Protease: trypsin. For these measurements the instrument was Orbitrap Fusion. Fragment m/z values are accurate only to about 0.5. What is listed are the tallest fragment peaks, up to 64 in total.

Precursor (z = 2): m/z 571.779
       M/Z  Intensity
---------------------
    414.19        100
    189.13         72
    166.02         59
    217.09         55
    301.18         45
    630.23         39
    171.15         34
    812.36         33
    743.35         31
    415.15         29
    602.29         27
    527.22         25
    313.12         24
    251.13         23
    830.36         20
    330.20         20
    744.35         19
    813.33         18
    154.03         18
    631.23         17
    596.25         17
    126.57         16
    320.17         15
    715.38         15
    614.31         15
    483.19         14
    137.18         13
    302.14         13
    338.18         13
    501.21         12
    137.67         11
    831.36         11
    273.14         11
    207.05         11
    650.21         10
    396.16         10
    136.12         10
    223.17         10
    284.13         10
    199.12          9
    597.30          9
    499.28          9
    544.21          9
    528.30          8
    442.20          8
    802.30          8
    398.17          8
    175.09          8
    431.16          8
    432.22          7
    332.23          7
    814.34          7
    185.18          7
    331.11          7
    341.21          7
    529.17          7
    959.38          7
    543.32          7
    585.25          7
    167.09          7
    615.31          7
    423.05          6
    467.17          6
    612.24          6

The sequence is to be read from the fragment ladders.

The precursor, m/z 571.779 with charge state 2+, has neutral mass 1141.543 Da.

Start at 19.018 (water plus a proton) and follow the y series from the C-terminus:
y1 166.02: +147.00 = F
y2 313.12: +147.10 = F
y? 650.21: +337.09 = a stretch of undetermined residues
y? 813.33: +163.12 = Y
Subtract the last y ion from the whole peptide (MH+): 329.22 = a stretch of undetermined residues

b series, read from the N-terminus, beginning at a proton (1.007):
b2 217.09: +216.08 = a gap that could be D + T, or E + S
b3 330.20: +113.11 = L/I
b5 630.23: +300.03 = a gap that could be H + Y, or N + W
b6 743.35: +113.12 = L/I
b7 830.36: +87.01 = S
From the final b ion to the full peptide (MH+, water subtracted): 294.18 = a gap that could be F + F, or F + M(+15.99), or M + Y, or M(+15.99) + M(+15.99)

From b 630.23, y 650.21 and the neutral mass: 136.88 = H

What the steps support is <gap 216.08>LYHLSFF; they leave the rest open. L stands for leucine or isoleucine, which have the same mass.

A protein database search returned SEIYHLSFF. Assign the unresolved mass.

The gap of 216.08 is SE, calculated 216.075.
Calculated mass 1141.544 Da; observed 1141.543 Da.

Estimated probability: 99%
Fragment matches:
- imm(Y), 136.12
- y1, 166.02
- a2, 189.13
- b2-H2O, 199.12
- b2, 217.09
- y2, 313.12
- b3, 330.20
- a5, 602.29
- b5-H2O, 612.24
- b5, 630.23
- b5 M+1, 631.23
- y5, 650.21
- a6, 715.38
- b6, 743.35
- b6 M+1, 744.35
- b7-H2O, 812.36
- y6, 813.33
- y6 M+1, 814.34
- b7, 830.36
- b7 M+1, 831.36
- b8-H2O, 959.38